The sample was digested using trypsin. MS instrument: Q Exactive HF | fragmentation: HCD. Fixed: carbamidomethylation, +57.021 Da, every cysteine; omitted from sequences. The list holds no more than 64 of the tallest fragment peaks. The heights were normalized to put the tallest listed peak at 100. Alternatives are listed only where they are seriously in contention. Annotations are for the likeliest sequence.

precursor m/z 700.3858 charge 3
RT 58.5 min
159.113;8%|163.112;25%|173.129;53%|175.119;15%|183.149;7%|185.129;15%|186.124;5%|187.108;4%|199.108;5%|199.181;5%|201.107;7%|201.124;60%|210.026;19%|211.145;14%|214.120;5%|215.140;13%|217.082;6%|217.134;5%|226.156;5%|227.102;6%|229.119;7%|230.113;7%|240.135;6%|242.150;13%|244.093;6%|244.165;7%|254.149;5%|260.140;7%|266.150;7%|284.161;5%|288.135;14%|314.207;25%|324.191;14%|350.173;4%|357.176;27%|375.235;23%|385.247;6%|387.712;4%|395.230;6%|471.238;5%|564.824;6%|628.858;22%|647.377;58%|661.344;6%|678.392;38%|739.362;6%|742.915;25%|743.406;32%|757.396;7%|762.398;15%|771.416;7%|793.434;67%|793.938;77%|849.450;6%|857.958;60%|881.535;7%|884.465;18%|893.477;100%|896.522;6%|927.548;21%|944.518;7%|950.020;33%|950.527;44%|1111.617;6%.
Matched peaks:
y1 +R 175.119
y3 +SL 375.235
y7^2 387.712
y11^2 564.824
y12^2 +Q 628.858
y13^2 +V 678.392
y14^2 +E 742.915
y15^2 +T 793.434
y16^2 +E 857.958
y17^2 +A 893.477
y18^2 +L 950.020
b2 +SL 201.124
b3 +L 314.207
b4 +A 385.247
y7-NH3 757.396
y11-NH3 1111.617
y16-NH3^2 849.450
y17-H2O^2 884.465
a2 173.129
int LA 185.129
int EV 229.119
int AIG 242.150
int EVQ 357.176
y15^2 isotope 793.938
y18^2 isotope 950.527
Putative IDs:
  SLLAETEVQAIGLGARDSLR | 0.99
Modifications: none
Formula: C89H155N27O31
Monoisotopic mass: 2098.1382 Da
Bond coverage: 11 of 19